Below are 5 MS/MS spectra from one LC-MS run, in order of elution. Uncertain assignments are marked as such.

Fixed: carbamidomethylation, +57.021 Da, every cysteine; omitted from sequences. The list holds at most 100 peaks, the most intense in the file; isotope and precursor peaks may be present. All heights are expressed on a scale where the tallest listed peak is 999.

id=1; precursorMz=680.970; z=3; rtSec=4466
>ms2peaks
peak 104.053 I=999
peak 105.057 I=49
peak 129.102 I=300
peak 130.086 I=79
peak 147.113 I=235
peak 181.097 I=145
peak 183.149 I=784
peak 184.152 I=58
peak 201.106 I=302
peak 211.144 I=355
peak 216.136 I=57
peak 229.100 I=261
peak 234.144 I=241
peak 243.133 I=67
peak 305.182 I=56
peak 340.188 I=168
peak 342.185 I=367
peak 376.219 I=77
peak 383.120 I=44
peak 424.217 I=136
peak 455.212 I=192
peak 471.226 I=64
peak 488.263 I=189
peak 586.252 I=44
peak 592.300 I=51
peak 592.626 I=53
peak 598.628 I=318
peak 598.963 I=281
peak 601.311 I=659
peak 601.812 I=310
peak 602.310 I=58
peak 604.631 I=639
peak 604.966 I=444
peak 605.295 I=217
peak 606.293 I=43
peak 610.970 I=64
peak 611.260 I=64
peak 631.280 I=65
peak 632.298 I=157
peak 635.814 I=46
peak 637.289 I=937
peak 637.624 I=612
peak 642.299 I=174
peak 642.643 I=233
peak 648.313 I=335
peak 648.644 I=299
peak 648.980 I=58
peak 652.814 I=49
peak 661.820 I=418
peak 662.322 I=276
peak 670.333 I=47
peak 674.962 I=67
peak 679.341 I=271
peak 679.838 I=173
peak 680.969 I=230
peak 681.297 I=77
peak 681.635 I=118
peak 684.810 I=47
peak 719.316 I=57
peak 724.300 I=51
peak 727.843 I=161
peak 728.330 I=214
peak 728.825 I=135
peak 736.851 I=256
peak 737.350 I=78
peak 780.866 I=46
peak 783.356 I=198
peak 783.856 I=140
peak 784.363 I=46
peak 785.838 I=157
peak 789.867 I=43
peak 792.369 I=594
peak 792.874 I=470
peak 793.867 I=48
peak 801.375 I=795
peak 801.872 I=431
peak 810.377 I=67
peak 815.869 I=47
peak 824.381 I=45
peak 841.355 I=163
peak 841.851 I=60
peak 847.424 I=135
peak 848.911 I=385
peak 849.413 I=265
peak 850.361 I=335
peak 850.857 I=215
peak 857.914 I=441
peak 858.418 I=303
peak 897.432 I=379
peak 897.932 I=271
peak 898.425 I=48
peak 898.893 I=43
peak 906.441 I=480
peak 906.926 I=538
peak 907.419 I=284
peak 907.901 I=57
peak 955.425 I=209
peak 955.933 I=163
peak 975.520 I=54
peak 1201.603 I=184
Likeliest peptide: MPIEDSS(ph)PEKGREEAASK (98%)
Modified residues: phosphorylation on S7; Molecular formula: C80H134N23O35PS; Theoretical neutral mass: 2039.8871 Da; Protein match: Nuclear receptor corepressor 1 (NCOR1, O75376); Protein positions: 1190-1207; Precursor neutral mass: 2039.888 Da; Stretches of unproven order: P8-E9, G11-E14
Labelled peaks: 104.053 = imm. M, 637.289 = y17 3+, 801.375 = y15-H3PO4 2+, 183.149 = internal PI-CO, 601.311 = y11 2+, 637.624 = y17 3+ iso1, 906.441 = y17-H3PO4 2+, 857.914 = y16-H3PO4 2+, 801.872 = y15-H3PO4 2+ iso1, 342.185 = b3, 211.144 = internal PI, 648.313 = precursor-H3PO4 3+, 850.361 = y15 2+, 601.812 = y11 2+ iso1, 858.418 = y16-H3PO4 2+ iso1, 201.106 = a2, 129.102 = y1-H2O, 648.644 = precursor-H3PO4 3+ iso1, 679.341 = y13-H3PO4 2+, 229.100 = b2, 736.851 = y14-H3PO4 2+, 234.144 = y2, 147.113 = y1, 680.969 = precursor 3+, 850.857 = y15 2+ iso1, 728.330 = y13 2+, 955.425 = y17 2+, 455.212 = internal PIED, 488.263 = y9 2+, 679.838 = y13-H3PO4 2+ iso1, 340.188 = internal PIE, 955.933 = y17 2+ iso1, 841.355 = y15-H2O 2+, 785.838 = y14 2+, 424.217 = y8 2+, 728.825 = y13 2+ iso1, 847.424 = y8, 681.635 = precursor 3+ iso2, 130.086 = y1-NH3, 737.350 = y14-H3PO4 2+ iso1, 681.297 = precursor 3+ iso1, 376.219 = y4, 243.133 = internal IE, 674.962 = precursor-H2O 3+, 471.226 = b4, 841.851 = y15-H2O 2+ iso1, 184.152 = internal PI-CO iso1, 648.980 = precursor-H3PO4 3+ iso2, 602.310 = y11 2+ iso2, 216.136 = y2-H2O, 719.316 = y13-H2O 2+, 305.182 = y3, 975.520 = y9, 592.300 = y11-H2O 2+, 105.057 = imm. M iso1, 684.810 = y12 2+, 586.252 = b5

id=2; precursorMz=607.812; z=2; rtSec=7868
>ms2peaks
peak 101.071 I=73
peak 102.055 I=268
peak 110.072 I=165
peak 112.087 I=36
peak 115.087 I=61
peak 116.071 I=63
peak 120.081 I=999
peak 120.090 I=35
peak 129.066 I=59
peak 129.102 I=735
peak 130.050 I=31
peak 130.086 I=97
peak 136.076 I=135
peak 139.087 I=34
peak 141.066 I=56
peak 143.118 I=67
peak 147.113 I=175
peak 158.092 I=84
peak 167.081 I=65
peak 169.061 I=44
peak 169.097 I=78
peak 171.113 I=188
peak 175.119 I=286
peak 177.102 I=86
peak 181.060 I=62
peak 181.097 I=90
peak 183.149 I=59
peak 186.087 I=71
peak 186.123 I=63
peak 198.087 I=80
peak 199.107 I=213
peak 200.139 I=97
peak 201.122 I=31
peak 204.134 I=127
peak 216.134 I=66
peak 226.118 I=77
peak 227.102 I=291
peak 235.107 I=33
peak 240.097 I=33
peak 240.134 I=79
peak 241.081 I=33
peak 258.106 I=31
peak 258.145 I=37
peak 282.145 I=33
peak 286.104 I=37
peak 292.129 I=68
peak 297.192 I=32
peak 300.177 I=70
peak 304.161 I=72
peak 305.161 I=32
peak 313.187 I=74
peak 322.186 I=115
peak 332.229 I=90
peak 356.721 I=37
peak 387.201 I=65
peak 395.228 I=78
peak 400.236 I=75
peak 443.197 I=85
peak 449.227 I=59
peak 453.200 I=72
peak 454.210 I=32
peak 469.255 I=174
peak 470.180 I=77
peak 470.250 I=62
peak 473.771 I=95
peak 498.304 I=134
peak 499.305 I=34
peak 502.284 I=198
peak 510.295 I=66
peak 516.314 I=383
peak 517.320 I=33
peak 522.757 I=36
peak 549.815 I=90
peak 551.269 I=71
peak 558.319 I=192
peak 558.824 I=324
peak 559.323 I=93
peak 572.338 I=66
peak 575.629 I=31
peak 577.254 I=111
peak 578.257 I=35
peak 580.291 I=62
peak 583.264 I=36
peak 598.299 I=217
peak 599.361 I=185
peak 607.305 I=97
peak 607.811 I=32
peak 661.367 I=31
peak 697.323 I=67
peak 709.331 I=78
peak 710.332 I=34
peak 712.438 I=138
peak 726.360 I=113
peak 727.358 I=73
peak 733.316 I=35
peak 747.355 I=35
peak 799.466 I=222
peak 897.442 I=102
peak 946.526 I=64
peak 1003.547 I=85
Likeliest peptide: LGFSLT(ph)PSKGK (99%)
Modified residues: phosphorylation on T6; Molecular formula: C52H88N13O18P; Theoretical neutral mass: 1213.6108 Da; Protein match: Coilin (COIL, P38432); Protein positions: 298-308; Precursor neutral mass: 1213.609 Da; Stretches of unproven order: S4-L5, P7-S8
Labelled peaks: 120.081 = imm. F, 129.102 = y1-H2O, 516.314 = y5, 558.824 = precursor-H3PO4 2+, 799.466 = y8-H3PO4, 502.284 = y10-H3PO4 2+, 171.113 = b2, 147.113 = y1, 712.438 = y7-H3PO4, 498.304 = y5-H2O, 204.134 = y2, 897.442 = y8, 130.086 = y1-NH3, 473.771 = y9-H3PO4 2+, 559.323 = precursor-H3PO4 2+ iso1, 332.229 = y3, 1003.547 = y10-H3PO4, 400.236 = y8-H3PO4 2+, 313.187 = internal PSK, 551.269 = y10 2+, 300.177 = y6-H3PO4 2+, 292.129 = internal GFS, 143.118 = a2, 697.323 = y6, 387.201 = b4-H2O, 946.526 = y9-H3PO4, 186.123 = y2-H2O, 449.227 = y8 2+, 356.721 = y7-H3PO4 2+, 522.757 = y9 2+, 499.305 = y5-H2O iso1, 517.320 = y5 iso1, 607.811 = precursor 2+

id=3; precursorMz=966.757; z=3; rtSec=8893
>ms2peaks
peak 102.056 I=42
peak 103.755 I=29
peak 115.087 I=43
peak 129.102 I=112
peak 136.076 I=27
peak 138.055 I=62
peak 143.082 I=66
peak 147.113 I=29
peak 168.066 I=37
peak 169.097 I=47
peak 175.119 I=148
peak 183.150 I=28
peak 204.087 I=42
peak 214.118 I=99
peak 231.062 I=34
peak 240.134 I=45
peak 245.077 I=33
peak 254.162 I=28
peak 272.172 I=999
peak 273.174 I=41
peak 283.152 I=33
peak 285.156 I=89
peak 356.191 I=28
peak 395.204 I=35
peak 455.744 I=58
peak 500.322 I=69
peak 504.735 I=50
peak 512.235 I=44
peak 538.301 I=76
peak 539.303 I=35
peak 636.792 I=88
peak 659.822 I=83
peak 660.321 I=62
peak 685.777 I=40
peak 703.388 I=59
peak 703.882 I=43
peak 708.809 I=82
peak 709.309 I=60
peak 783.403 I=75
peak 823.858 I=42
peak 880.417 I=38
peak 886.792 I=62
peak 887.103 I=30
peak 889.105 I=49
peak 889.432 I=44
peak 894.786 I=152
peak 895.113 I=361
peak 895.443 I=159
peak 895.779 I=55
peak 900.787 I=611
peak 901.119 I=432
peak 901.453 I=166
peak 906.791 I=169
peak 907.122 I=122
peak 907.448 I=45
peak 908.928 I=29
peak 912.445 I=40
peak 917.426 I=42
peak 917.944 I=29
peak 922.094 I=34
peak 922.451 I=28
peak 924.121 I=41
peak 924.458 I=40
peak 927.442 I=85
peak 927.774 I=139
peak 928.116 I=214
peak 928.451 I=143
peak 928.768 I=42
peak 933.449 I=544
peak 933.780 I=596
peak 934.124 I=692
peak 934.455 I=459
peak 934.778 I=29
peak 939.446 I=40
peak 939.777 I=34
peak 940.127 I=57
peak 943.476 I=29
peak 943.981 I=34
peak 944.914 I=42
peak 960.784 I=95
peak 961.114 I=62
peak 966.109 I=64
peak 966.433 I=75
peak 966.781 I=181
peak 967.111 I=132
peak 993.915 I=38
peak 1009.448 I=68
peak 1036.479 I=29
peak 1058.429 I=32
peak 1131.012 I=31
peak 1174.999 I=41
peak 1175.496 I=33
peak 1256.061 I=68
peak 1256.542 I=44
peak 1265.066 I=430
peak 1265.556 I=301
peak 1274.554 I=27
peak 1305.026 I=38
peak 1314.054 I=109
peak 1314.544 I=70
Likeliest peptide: RLGRGS(ph)VSDCSDGTSELEEPLGEDPR (80%) / RLGRGSVS(ph)DCSDGTSELEEPLGEDPR (10%)
These differ only in where the modification sits.
Protein match: ETS domain-containing transcription factor ERF (ERF, P50548); Protein positions: 180-205; Precursor neutral mass: 2897.249 Da
Labelled peaks (top candidate): 272.172 = y2, 1265.066 = b24-H3PO4 2+, 175.119 = y1, 1314.054 = b24 2+, 636.792 = b12-H3PO4 2+, 783.403 = y7, 1009.448 = b19-H3PO4 2+, 455.744 = b9-H3PO4 2+, 504.735 = b9 2+, 512.235 = y9-H2O 2+, 1256.542 = b23 2+, 102.056 = imm. E, 823.858 = b16-H3PO4 2+, 273.174 = y2 iso1, 912.445 = y8, 685.777 = b12 2+, 880.417 = b17-H3PO4 2+, 993.915 = b18 2+, 1058.429 = b19 2+, 254.162 = y2-H2O

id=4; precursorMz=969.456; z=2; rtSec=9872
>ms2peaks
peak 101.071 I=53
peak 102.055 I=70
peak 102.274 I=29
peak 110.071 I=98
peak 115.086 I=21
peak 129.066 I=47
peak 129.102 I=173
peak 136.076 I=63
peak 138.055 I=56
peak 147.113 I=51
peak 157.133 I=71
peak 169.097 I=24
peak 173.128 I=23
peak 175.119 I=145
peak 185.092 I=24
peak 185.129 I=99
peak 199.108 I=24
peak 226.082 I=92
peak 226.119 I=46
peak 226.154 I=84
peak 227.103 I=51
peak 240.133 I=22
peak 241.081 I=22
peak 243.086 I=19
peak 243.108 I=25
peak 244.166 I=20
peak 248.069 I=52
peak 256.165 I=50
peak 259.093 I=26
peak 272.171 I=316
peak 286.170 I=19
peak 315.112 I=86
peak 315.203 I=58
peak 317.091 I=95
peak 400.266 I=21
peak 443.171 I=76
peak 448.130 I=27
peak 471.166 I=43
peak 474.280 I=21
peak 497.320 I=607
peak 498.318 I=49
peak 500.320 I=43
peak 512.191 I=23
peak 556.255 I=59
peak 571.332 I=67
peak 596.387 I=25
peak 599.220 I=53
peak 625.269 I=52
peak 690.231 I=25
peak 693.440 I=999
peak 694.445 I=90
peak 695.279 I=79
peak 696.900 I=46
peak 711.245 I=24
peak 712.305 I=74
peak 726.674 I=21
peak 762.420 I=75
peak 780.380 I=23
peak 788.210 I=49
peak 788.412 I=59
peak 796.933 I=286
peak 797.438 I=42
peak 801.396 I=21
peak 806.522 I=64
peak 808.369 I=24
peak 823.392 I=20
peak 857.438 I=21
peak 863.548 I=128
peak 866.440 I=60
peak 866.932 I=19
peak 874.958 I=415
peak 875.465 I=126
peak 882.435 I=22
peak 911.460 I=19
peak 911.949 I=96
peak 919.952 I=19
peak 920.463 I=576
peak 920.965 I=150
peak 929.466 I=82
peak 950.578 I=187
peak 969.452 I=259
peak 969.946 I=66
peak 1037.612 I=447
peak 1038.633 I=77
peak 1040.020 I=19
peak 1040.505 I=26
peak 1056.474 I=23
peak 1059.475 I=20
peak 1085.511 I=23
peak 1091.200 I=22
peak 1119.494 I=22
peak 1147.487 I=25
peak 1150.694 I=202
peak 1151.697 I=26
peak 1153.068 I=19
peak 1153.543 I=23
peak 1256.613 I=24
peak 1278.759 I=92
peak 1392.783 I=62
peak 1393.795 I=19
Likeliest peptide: SCS(ph)MNQLSSGIPVPKPR (99%)
Modified residues: phosphorylation on S3; Molecular formula: C77H133N24O28PS2; Theoretical neutral mass: 1936.8900 Da; Protein match: Stromal interaction molecule 2 (STIM2, Q9P246); Protein positions: 678-694; Precursor neutral mass: 1936.897 Da; Stretches of unproven order: S1-C2
Labelled peaks: 693.440 = y6, 497.320 = y4, 920.463 = precursor-H3PO4 2+, 1037.612 = y10, 272.171 = y2, 796.933 = y15-H3PO4 2+, 969.452 = precursor 2+, 1150.694 = y11, 950.578 = y9, 920.965 = precursor-H3PO4 2+ iso1, 175.119 = y1, 863.548 = y8, 317.091 = b3-H3PO4, 1278.759 = y12, 694.445 = y6 iso1, 226.154 = internal PK, 762.420 = y14 2+, 969.946 = precursor 2+ iso1, 806.522 = y7, 1392.783 = y13, 101.071 = imm. Q, 248.069 = b2, 498.318 = y4 iso1, 788.210 = b6, 696.900 = y13 2+, 797.438 = y15-H3PO4 2+ iso1, 448.130 = b4-H3PO4, 1151.697 = y11 iso1, 1147.487 = b11-H3PO4, 243.108 = internal NQ, 596.387 = y5, 690.231 = b6-H3PO4, 400.266 = y3, 1393.795 = y13 iso1

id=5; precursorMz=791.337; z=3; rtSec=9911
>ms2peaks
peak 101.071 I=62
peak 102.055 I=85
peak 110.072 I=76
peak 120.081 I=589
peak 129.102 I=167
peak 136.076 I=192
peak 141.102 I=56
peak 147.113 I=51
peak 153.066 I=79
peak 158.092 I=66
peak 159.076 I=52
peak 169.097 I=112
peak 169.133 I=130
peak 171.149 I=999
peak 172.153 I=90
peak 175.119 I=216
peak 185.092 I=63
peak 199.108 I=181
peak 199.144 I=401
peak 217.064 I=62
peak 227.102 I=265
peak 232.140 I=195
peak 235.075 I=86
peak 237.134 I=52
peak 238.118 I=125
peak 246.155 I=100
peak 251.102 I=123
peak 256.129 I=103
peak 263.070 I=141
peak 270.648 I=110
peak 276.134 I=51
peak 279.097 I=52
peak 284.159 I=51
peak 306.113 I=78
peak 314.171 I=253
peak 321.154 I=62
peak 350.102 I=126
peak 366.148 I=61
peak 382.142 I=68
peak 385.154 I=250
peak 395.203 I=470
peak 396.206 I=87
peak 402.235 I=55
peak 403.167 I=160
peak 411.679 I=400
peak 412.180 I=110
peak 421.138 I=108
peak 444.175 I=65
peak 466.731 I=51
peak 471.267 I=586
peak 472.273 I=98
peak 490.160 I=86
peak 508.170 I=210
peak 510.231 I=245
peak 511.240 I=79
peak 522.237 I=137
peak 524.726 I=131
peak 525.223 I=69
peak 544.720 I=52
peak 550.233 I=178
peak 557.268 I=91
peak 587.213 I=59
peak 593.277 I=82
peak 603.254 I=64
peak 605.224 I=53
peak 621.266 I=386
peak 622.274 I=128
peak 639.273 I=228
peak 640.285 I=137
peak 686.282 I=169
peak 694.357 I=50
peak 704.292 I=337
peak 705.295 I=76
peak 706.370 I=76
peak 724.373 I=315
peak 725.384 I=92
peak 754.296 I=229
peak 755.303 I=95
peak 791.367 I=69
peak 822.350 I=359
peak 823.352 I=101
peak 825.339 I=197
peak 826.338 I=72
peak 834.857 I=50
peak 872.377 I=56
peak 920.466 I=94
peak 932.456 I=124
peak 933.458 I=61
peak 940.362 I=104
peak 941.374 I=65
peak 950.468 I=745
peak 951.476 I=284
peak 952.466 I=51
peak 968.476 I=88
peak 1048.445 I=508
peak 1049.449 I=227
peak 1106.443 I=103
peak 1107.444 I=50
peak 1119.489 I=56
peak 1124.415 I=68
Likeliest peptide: SAM(ox)DSPVPASM(ox)FAPEPSS(ph)PGAAR (90%) / SAM(ox)DSPVPASM(ox)FAPEPS(ph)SPGAAR (5%)
These differ only in where the modification sits.
Modified residues: oxidation on M3, oxidation on M11 and phosphorylation on S18; Molecular formula: C96H151N26O38PS2; Theoretical neutral mass: 2370.9862 Da; Protein match: GTP-binding protein 1 (GTPBP1, O00178); Protein positions: 8-30; Precursor neutral mass: 2370.989 Da; Stretches of unproven order: S1-A2, P8-A9, S10-M11, P14-E15, P16-S18, P19-A21
Labelled peaks (top candidate): 950.468 = y10-H3PO4, 120.081 = imm. F, 471.267 = y5, 1048.445 = y10, 411.679 = y8 2+, 621.266 = internal PASM(ox)FA, 822.350 = y8, 704.292 = b7, 724.373 = y8-H3PO4, 951.476 = y10-H3PO4 iso1, 1049.449 = y10 iso1, 175.119 = y1, 508.170 = b5, 550.233 = internal PASM(ox)F, 686.282 = b7-H2O, 403.167 = y8-NH3 2+, 524.726 = y10 2+, 622.274 = internal PASM(ox)FA iso1, 350.102 = internal M(ox)DS, 238.118 = internal PAS-H2O, 270.648 = y6-H3PO4 2+, 412.180 = y8 2+ iso1, 421.138 = b4, 1106.443 = b11, 256.129 = internal PAS, 823.352 = y8 iso1, 246.155 = y2, 472.273 = y5 iso1, 490.160 = b5-H2O, 102.055 = imm. E, 306.113 = b3, 705.295 = b7 iso1, 525.223 = y10 2+ iso1, 382.142 = internal SM(ox)F, 158.092 = y1-NH3, 444.175 = b5-CH4SO, 366.148 = internal M(ox)FA, 587.213 = b6-H2O, 1119.489 = y11, 872.377 = b9, 605.224 = b6, 159.076 = b2, 284.159 = internal SPV, 834.857 = y16 2+, 1107.444 = b11 iso1

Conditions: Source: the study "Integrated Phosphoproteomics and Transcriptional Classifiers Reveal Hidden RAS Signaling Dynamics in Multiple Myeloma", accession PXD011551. Species: Homo sapiens. Experimental condition: health: multiple myeloma; strain: MM.1S; extract: phosphopeptide enrichment (Fe3+-IMAC). The peptides result from digestion with trypsin. MS/MS on Q Exactive Plus, fragmentation by HCD.